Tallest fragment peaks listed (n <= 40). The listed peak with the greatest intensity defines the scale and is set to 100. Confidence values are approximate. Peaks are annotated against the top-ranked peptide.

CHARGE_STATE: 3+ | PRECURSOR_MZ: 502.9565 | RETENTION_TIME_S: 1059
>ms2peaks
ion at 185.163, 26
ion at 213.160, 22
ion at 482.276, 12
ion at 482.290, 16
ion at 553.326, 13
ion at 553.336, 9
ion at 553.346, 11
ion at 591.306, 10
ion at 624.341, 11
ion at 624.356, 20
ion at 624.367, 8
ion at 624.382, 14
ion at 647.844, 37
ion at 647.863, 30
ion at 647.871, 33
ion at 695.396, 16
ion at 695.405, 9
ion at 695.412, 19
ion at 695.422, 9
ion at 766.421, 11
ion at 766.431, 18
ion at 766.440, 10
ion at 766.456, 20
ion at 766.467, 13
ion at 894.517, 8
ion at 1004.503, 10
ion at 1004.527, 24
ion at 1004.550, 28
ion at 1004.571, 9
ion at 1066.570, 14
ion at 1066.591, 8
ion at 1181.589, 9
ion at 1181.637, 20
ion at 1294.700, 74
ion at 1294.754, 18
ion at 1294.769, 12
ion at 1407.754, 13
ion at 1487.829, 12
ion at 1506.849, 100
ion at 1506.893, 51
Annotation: y4 482.290 | y5 +A 553.326 | y6 +A 624.356 | y7 +A 695.396 | y8 +A 766.431 | y9 +Q 894.517 | y11 +TA 1066.570 | y12 +D 1181.589 | y12^2 591.306 | y13 +L 1294.700 | y13^2 647.844 | y14 +L 1407.754 | b2 +VL 213.160 | a2 185.163 | p 1506.849
What it could be:
- VLLDTAQAAAAGHRL	0.99
Modifications: none
Formula: C65H111N21O20
Theoretical neutral mass: 1505.8314 Da
Precursor error: +10.8 ppm
Explained intensity: 49%
Bonds covered: 10 of 14
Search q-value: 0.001
Protein match: Lysosomal alpha-mannosidase (MAN2B1, O00754)
Location: 844-858
Organism: Homo sapiens

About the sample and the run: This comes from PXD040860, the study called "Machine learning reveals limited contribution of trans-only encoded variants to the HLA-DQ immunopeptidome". Source species: Homo sapiens. Recorded for this sample: run type: fraction series; strain: IHW09075; material: HLA-homozygous B lymphoblastoid cells; medium: RPMI with 15% fetal bovine serum and sodium pyruvate; extract: HLA-DQ-bound peptides (SPVL3 antibody affinity eluate); fraction: RP-HPLC fraction 20. No protease digestion was performed before the peptides were measured. The mass spectrometer was TripleTOF 5600.